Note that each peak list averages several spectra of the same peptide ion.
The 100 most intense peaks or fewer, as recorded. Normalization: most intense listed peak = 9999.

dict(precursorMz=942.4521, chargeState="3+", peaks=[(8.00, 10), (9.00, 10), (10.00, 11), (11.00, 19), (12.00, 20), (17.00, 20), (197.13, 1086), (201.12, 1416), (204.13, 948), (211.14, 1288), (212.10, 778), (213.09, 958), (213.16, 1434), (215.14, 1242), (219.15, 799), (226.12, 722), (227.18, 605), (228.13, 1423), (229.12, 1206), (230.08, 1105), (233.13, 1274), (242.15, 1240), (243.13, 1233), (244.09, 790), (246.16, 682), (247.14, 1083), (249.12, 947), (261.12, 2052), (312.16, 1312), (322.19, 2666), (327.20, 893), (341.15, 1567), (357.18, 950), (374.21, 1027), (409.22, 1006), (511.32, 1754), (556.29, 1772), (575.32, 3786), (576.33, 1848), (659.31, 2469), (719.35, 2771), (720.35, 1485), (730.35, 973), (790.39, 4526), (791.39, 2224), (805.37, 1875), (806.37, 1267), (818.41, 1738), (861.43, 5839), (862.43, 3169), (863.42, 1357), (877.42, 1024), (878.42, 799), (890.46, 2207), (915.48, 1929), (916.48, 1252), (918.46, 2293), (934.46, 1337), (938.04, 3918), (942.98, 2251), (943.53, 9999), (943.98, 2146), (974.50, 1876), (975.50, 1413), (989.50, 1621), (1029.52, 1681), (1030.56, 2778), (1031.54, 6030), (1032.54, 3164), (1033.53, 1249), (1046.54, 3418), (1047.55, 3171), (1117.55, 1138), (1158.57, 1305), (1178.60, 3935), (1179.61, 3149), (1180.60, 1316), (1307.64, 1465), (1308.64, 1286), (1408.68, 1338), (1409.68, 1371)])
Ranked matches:
* FKDEADVIAQANDTEFGLAAYFYAR | confident
Theoretical neutral mass: 2824.3344 Da
Bond coverage: 15 of 24
Stretches of unproven order: F1-V7, A11-D13, A24-R25
Assignments:
1031.54 y9
861.43 y7
790.39 y6
1178.60 y10
862.43 y7 13C
1032.54 y9 13C
1179.61 y10 13C
719.35 y5
918.46 b8
791.39 y6 13C
890.46 a8
974.50 y8
805.37 b7
556.29 y4
989.50 b9
720.35 y5 13C
1307.64 y11
975.50 y8 13C
1409.68 y12 13C
863.42 y7 13C2
1408.68 y12
1180.60 y10 13C2
1308.64 y11 13C
806.37 b7 13C
1033.53 y9 13C2
242.15 int GLA
1117.55 b10
409.22 y3
246.16 y2

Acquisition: The sample originates from Escherichia coli. Dissociation method: HCD.